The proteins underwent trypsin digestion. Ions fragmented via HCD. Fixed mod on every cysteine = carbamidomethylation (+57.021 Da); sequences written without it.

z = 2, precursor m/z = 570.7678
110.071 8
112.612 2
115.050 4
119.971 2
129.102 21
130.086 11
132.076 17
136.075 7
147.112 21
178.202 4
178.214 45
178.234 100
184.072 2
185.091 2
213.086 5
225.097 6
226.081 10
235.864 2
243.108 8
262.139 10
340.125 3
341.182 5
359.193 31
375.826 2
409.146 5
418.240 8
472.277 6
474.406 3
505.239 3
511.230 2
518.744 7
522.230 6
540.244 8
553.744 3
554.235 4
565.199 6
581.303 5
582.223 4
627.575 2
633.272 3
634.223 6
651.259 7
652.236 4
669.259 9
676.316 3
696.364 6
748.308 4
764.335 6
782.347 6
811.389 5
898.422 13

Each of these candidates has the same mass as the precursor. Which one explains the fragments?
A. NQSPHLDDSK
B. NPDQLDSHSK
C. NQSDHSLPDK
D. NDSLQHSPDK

Which one? C, NQSDHSLPDK.

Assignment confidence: 99%
Marked peaks: 147.112 y1; 262.139 y2; 359.193 y3; 472.277 y4; 696.364 y6; 811.389 y7; 898.422 y8; 243.108 b2; 582.223 b5; 669.259 b6; 782.347 b7; 129.102 y1-H2O; 130.086 y1-NH3; 341.182 y3-H2O; 505.239 y9-NH3²⁺; 225.097 b2-H2O; 226.081 b2-NH3; 565.199 b5-NH3; 651.259 b6-H2O; 652.236 b6-NH3; 764.335 b7-H2O; 340.125 SDH internal; 110.071 imm. H